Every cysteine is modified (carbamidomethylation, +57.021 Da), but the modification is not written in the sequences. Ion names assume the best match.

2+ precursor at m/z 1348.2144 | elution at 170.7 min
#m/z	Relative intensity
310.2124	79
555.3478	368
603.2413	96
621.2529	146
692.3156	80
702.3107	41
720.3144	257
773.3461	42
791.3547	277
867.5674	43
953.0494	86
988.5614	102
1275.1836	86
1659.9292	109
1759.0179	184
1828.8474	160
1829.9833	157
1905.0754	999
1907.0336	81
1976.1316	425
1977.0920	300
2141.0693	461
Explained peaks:
y6	555.35
y9 +LAK	867.57
y19	1905.08
y19^2	953.05
y20 +A	1976.13
y20^2	988.56
b6	621.25
b7 +V	720.31
b8 +A	791.35
b18	1828.85
b21 +LAK	2141.07
b25^2	1275.18
b6-H2O	603.24
b7-H2O	702.31
b8-H2O	773.35
internal PIV	310.21
Call: SEFEAGVAPESAATLRPDLAKPIVVGA
Match probability: 0.60
Runners-up: nothing close

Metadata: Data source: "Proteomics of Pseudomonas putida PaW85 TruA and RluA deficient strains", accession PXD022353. The sample originates from Pseudomonas putida KT2440. Sample conditions: strain: PaW85 (KT2440 isogenic); material: whole cells; genotype: wild type; medium: M9 glucose + casamino acids; time: mid-log phase. Proteolytic enzyme: trypsin. What were the spectra measured on? LTQ Orbitrap XL.